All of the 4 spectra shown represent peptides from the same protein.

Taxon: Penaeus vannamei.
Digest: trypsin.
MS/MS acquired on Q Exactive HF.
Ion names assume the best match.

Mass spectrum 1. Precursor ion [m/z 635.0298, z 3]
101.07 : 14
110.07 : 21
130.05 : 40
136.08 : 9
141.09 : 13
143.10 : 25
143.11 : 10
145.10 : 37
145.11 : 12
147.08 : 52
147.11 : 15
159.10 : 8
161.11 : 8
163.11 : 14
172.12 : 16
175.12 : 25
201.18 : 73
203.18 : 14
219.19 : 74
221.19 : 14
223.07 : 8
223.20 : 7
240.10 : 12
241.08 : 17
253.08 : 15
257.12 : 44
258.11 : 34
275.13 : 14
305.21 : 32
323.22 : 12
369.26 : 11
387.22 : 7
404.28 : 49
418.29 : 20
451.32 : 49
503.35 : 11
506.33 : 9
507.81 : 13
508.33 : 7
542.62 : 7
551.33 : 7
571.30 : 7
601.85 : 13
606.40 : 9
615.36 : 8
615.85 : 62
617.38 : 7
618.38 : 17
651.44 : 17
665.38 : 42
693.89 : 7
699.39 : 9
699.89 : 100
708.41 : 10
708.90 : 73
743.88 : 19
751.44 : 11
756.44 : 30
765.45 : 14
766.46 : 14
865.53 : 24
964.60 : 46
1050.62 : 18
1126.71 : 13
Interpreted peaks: [(101.07, "imm(Q)"), (130.05, "y_1-NH3"), (136.08, "imm(Y)"), (147.08, "y_1"), (257.12, "y_2-H2O"), (258.11, "y_2-NH3"), (275.13, "y_2"), (369.26, "b_1(2+)"), (507.81, "b_3(2+)"), (551.33, "b_4(2+)"), (615.85, "b_5(2+)"), (665.38, "b_6(2+)"), (699.89, "b_7-H2O(2+)"), (708.90, "b_7(2+)"), (756.44, "b_8-H2O(2+)"), (765.45, "b_8(2+)")]
Sequence: (itraq8)-K(itraq8)YNSEVSLVQQ
How sure: 99%

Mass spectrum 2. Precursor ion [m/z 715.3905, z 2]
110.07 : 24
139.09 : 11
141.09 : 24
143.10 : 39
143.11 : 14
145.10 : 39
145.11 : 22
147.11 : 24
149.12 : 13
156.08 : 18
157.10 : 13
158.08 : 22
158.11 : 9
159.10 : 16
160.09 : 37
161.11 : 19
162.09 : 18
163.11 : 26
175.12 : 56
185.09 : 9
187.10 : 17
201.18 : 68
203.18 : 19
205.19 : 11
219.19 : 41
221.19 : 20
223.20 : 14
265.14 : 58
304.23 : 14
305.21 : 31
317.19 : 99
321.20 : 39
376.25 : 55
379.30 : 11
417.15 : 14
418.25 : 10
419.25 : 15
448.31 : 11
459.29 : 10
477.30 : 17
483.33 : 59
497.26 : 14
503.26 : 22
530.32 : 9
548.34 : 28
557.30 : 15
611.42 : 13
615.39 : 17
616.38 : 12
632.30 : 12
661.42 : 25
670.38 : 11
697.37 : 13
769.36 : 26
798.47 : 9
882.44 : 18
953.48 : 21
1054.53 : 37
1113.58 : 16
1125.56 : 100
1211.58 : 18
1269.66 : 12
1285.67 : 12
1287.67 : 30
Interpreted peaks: [(110.07, "imm(H)"), (175.12, "y_1"), (317.19, "y_3"), (376.25, "b_1"), (459.29, "b_2-H2O"), (477.30, "b_2"), (503.26, "y_5"), (530.32, "b_3-H2O"), (548.34, "b_3"), (557.30, "b_8(2+)"), (632.30, "y_6"), (661.42, "b_4"), (769.36, "y_7"), (798.47, "b_5"), (882.44, "y_8"), (953.48, "y_9"), (1054.53, "y_10"), (1113.58, "b_8")]
Sequence: (itraq8)-ATALHEADAAR
How sure: 99%

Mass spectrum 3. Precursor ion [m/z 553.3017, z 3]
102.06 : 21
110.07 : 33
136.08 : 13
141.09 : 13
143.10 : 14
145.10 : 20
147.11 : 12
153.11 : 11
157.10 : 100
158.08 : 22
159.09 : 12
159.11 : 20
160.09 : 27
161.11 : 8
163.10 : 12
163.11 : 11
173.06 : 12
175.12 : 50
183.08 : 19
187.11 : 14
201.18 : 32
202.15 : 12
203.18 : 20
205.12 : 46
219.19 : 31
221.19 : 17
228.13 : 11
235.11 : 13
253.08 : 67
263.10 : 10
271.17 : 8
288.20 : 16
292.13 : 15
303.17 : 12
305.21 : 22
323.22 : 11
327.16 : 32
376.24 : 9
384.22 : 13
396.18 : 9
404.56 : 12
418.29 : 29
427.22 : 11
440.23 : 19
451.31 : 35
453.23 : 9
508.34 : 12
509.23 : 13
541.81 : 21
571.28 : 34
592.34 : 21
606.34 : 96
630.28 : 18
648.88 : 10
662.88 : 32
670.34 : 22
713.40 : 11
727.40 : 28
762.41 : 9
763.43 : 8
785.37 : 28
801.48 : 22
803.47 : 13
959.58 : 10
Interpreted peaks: [(102.06, "imm(E)"), (110.07, "imm(H)"), (187.11, "y_2-H2O"), (205.12, "y_2"), (418.29, "b_1"), (541.81, "b_6(2+)"), (606.34, "b_7(2+)"), (662.88, "b_8(2+)"), (727.40, "b_9(2+)")]
Sequence: (itraq8)-LHIREEELESV
How sure: 95%

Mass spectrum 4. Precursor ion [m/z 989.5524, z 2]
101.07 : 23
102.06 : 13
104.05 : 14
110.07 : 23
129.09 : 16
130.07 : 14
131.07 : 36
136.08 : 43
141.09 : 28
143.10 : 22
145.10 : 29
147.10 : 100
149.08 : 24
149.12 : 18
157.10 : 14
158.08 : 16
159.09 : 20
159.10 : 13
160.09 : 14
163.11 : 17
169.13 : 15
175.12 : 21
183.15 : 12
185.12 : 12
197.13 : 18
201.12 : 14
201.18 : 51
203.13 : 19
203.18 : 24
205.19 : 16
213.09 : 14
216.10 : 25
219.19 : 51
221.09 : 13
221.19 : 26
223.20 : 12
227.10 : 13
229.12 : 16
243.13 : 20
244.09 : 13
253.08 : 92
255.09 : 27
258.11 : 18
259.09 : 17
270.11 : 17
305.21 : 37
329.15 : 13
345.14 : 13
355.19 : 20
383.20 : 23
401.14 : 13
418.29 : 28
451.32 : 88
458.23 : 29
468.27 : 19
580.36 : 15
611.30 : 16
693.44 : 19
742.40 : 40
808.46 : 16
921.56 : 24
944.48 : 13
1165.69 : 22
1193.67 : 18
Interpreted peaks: [(101.07, "imm(Q)"), (102.06, "imm(E)"), (104.05, "imm(M)"), (201.12, "b_2"), (451.32, "y_1"), (458.23, "b_4"), (580.36, "y_2"), (693.44, "y_3"), (808.46, "y_4"), (921.56, "y_5"), (944.48, "b_8"), (1165.69, "y_7")]
Sequence: LSQEIEIMILDLEK(itraq8)
How sure: 99%

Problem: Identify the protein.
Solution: Paramyosin (C7M84_006921, A0A3R7QCP1).

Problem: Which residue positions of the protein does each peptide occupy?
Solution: KYNSEVSLVQQ (244-254), LSQEIEIMILDLEK (305-318), ATALHEADAAR (425-435), LHIREEELESV (460-470).

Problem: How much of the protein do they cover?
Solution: The peptides cover 47 of the 828 residues, i.e. 6%.